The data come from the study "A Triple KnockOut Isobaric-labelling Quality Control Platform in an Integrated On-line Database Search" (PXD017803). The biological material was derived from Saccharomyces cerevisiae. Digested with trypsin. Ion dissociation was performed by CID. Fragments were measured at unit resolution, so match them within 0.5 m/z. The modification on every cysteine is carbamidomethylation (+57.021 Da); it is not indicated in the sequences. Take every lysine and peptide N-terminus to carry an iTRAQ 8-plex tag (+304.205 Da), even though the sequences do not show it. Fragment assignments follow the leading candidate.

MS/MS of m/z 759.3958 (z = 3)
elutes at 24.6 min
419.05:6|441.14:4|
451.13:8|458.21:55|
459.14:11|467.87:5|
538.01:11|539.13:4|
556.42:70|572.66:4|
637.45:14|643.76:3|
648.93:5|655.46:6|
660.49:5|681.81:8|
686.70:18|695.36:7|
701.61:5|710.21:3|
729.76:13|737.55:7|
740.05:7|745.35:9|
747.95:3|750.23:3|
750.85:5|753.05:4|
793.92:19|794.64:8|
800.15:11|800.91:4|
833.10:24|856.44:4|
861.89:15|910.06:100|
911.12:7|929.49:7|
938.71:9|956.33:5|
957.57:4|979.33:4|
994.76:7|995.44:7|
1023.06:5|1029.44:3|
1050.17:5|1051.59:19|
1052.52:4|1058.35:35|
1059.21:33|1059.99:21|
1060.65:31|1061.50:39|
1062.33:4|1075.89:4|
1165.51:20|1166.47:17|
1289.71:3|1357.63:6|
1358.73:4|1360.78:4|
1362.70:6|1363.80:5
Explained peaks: 458.21 y4 | 459.14 y4 isotope | 556.42 b7(2+) | 655.46 b3-NH3 | 745.35 y12-H2O(2+) | 793.92 y13-H2O(2+) | 910.06 b12(2+) | 938.71 b13(2+) | 1051.59 b15(2+) | 1165.51 y9 | 1166.47 y9 isotope
Best match: NPRPQVDYNEWDGLLR
Certainty: 0.95
Close rivals: none
Chemical formula: C94[13C]7H154N29[15N]O30; Calculated mass: 2275.1652 Da; Precursor error: +0.1 ppm; Intensity explained: 42%; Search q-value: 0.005